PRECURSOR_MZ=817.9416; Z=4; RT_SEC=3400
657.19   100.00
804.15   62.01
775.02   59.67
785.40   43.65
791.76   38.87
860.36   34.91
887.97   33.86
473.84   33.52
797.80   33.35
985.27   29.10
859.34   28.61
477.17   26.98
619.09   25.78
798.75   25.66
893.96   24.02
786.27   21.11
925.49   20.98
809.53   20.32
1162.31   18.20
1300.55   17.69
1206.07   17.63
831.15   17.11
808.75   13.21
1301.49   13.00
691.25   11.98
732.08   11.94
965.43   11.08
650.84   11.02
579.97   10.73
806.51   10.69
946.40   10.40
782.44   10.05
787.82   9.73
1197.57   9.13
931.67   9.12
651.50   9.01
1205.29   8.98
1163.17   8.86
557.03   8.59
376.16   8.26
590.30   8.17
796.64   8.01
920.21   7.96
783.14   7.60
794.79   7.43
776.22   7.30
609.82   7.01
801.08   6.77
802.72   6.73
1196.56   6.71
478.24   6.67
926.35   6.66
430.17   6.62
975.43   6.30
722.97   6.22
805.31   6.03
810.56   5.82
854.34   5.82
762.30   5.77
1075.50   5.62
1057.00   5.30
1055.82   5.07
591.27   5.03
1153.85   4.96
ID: [TMT6plex]-DK[TMT6plex]EDLVC[Carbamidomethyl]SAALH[Carbamidomethyl]NPQESPATLTK[TMT6plex]
Certainty: 30%
Other possibilities: [TMT6plex]-DK[TMT6plex]ED[Carbamidomethyl]LVC[Carbamidomethyl]SAALHNPQESPATLTK[TMT6plex] - 10%; [TMT6plex]-D[Carbamidomethyl]K[TMT6plex]EDLVC[Carbamidomethyl]SAALHNPQESPATLTK[TMT6plex] - 10%; [TMT6plex]-DK[TMT6plex]E[Carbamidomethyl]DLVC[Carbamidomethyl]SAALHNPQESPATLTK[TMT6plex] - 5%
Too few site-determining ions to place the modification firmly.
Observed mass: 3267.737 Da
Fragment assignments for the first candidate:
m/z 376.16: y1
m/z 430.17: y6 2+
m/z 473.84: b4 2+ or y7 2+
m/z 477.17: y2
m/z 478.24: y2 M+1
m/z 579.97: b6 2+
m/z 590.30: y3
m/z 619.09: b12 3+
m/z 657.19: b13 3+
m/z 691.25: y4
m/z 732.08: b15 3+
m/z 762.30: y5
m/z 775.02: y19 3+ or b16 3+
m/z 804.15: b17 3+
m/z 859.34: y6
m/z 860.36: b19 3+
m/z 893.96: b20 3+
m/z 946.40: y7 or b4
m/z 985.27: b13 2+
m/z 1055.82: y17 2+
m/z 1075.50: y8
m/z 1162.31: y19 2+ or b16 2+
m/z 1196.56: b17-H2O 2+
m/z 1205.29: b17 2+
m/z 1300.55: y10

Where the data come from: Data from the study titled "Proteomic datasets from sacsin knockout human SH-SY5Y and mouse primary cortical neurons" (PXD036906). Organism(s): Mus musculus. The peptides result from digestion with trypsin. Fragment ions were generated by CID. MS2 resolution: low (0.5 m/z tolerance).